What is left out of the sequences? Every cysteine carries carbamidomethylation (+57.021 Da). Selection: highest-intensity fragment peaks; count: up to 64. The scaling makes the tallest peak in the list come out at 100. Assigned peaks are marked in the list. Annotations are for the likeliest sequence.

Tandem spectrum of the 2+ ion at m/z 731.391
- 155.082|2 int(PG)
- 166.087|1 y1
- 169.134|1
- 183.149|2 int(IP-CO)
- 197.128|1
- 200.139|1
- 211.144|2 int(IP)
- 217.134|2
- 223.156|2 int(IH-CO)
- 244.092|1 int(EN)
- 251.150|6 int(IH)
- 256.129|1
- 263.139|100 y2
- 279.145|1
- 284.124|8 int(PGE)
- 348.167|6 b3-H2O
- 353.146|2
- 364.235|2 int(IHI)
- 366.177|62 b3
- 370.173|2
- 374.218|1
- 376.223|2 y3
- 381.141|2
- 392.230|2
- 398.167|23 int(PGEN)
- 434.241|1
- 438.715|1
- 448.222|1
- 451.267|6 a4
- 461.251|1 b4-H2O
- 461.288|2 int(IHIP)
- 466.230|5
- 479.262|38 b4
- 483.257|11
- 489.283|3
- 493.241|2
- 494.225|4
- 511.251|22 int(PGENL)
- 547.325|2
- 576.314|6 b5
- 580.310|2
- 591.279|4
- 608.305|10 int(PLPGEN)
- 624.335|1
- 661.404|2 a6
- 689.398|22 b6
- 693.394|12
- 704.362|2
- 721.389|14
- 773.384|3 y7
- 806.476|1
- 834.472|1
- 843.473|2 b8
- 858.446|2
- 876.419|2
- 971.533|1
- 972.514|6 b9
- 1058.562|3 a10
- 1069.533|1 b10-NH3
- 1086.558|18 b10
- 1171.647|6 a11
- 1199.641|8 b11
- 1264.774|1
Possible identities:
* DIHIPLPGENLPF (0.99)
Calculated monoisotopic mass: 1460.7664 Da | Explained intensity: 80% | From protein: Putative pseudouridine synthase B0024.11 (B0024.11, Q17426) | Protein positions: 418-430 | Organism: Caenorhabditis elegans | Precursor neutral mass: 1460.767 Da

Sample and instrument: This one is from Caenorhabditis elegans. Meiotic nuclei isolated from young adults; anti-HA immunoprecipitation of SYP-4::HA, SDS-PAGE, in-gel trypsin or chymotrypsin digestion; nanoLC C18 (HSS T3) coupled to Orbitrap Fusion Lumos, positive mode, data-dependent MS/MS; Mascot search with phospho (STY). Experimental condition: strain: syp-4::ha(ie29); gfp::cosa-1(meIs8); genotype: HA-tagged SYP-4, GFP-tagged COSA-1; material: meiotic nuclei from germline; time: young adult (48 hours after L1); medium: peptone-enriched nematode growth medium with E. coli OP50; treatment: bait: anti-HA antibody (SYP-4::HA); extract: anti-HA immunoprecipitation, in-gel digestion. The digesting enzyme was chymotrypsin.